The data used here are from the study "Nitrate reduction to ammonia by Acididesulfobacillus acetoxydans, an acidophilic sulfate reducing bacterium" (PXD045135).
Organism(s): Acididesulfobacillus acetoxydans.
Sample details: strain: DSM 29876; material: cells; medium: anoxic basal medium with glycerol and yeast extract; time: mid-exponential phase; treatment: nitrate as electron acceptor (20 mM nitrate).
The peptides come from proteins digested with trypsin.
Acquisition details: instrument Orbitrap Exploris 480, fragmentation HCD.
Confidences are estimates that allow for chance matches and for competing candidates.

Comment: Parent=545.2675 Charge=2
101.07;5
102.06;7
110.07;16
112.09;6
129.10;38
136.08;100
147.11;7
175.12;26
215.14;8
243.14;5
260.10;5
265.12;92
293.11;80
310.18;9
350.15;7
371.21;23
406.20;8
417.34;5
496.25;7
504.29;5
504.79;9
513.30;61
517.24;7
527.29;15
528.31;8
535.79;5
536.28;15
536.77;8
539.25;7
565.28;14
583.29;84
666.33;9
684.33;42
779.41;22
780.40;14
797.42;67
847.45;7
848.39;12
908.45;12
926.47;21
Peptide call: YELTPDHSK, probability 0.99
Modifications: none
Chemical formula: C48H72N12O17
Explained intensity: 75%
Cleavages seen: 6 of 8
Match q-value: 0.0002
Ion assignments: imm Y = 136.08; a2 = 265.12; y5 = 583.29; b2 = 293.11; y7 = 797.42; y6 = 684.33; y1-H2O = 129.10; y3 = 371.21; y7-H2O = 779.41; y8 = 926.47; imm H = 110.07; y5-H2O = 565.28; y7-NH3 = 780.40; y8-H2O = 908.45; y6-H2O = 666.33; int(LT) = 215.14; b3 = 406.20; y1 = 147.11; int(PDH) = 350.15; imm E = 102.06